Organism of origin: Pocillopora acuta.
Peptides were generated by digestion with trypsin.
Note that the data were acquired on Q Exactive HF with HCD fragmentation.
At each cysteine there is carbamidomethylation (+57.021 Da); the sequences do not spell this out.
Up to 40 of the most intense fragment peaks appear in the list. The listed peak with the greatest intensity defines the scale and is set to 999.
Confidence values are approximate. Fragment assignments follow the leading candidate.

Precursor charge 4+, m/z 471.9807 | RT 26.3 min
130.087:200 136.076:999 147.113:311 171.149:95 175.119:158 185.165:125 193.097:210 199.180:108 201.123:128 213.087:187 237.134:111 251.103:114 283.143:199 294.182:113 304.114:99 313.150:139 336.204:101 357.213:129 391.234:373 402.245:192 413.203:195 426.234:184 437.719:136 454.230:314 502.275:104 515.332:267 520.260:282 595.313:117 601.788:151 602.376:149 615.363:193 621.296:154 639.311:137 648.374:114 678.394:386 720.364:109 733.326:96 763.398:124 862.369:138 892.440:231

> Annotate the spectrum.
147.113: y1; 294.182: y2; 391.234: y3; 648.374: y5; 763.398: y6; 892.440: y7; 520.260: y8(2+); 601.788: y9(2+); 357.213: b3; 130.087: y1-17; 437.719: y7-18(2+); 454.230: b4-17; 213.087: int(PD); 136.076: imm. Y

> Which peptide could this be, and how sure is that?
KIDNPDYFEDKEPFK
ID confidence: confident
Likely also present: VHVSESVYLQVR, charge 3, m/z 472.59; its peaks: 175.119: y1; 237.134: b2; 336.204: b3; 402.245: y3; 515.332: y4; 639.311: b6; 678.394: y5